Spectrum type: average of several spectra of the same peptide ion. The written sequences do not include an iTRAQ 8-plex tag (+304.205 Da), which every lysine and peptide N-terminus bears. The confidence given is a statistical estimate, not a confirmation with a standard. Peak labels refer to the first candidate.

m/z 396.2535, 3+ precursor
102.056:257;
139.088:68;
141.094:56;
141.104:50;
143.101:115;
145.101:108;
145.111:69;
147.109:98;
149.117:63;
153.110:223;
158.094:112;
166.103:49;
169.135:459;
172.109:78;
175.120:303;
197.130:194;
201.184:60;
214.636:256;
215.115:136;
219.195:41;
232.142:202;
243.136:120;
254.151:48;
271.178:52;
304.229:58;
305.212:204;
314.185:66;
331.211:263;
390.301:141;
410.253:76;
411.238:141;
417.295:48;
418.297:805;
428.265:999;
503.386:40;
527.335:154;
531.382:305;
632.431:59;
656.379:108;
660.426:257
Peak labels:
175.120	y1
232.142	y2
331.211	y3
428.265	y4
214.636	y4++
527.335	y5
656.379	y6
418.297	b1
531.382	b2
660.426	b3
158.094	y1-NH3
215.115	y2-NH3
314.185	y3-NH3
410.253	y4-H2O
411.238	y4-NH3
390.301	a1
503.386	a2
632.431	a3
169.135	internal-VP-CO
197.130	internal-VP
243.136	internal-LE
254.151	internal-PVG
102.056	Imm-E
305.212	tag ion
Rank 1: ILEVPVGR
Confidence: high
Modifications: only the fixed ones; Theoretical neutral mass: 1185.7388 Da; Explained intensity: 82%; Taxon: Escherichia coli; Residues whose order the peaks leave open: none

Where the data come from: Organism: Escherichia coli. Fragmentation used: HCD.